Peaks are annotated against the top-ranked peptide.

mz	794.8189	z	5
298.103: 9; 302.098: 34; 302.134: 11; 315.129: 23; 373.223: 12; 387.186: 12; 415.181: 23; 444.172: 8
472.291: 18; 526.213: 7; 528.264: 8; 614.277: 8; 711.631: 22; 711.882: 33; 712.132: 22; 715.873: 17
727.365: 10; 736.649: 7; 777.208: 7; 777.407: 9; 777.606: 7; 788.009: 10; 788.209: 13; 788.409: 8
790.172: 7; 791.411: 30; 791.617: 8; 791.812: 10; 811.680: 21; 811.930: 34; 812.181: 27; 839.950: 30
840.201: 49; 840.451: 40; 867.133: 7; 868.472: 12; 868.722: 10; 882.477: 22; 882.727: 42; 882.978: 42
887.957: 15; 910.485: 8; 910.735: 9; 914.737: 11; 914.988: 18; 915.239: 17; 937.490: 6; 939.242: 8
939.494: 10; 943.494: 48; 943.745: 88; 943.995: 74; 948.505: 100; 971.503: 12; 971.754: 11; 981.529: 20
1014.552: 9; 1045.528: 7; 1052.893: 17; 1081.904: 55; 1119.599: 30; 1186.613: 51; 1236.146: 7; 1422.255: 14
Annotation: 715.873 = y13++ | 887.957 = y16++ | 937.490 = y17++ | 1045.528 = y19++ | 1186.613 = y22++ | 791.411 = y22+++ | 1236.146 = y23++ | 867.133 = y24+++ | 1422.255 = y26++ | 948.505 = y26+++ | 981.529 = y27+++ | 1014.552 = y28+++ | 1052.893 = y29+++ | 1081.904 = y30+++ | 1119.599 = y31+++ | 315.129 = b3+ | 444.172 = b4+ | 614.277 = b6+ | 727.365 = b7+ | 298.103 = b3-NH3+ | 302.098 = DEG internal | 302.134 = SDV internal | 373.223 = PFK internal | 415.181 = DEGL internal | 472.291 = VPFK internal
Proposed peptide: AQDEGLLSDVVPFKVPGKDTVTKDNGIRPSSLEQMAK
Estimated confidence: 90%
Theoretical neutral mass: 3969.0517 Da
Error: +1.6 ppm
Share of listed intensity explained: 39%
Bonds covered: 15 of 36
Protein: Trifunctional enzyme subunit beta, mitochondrial (HADHB, P55084)
Protein's organism: Homo sapiens
Neutral mass: 3969.058 Da

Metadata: The biological source of the sample is Homo sapiens. Sample details: strain: HEK293T; material: cells. For digestion, trypsin was used. Precursor fragmentation: HCD.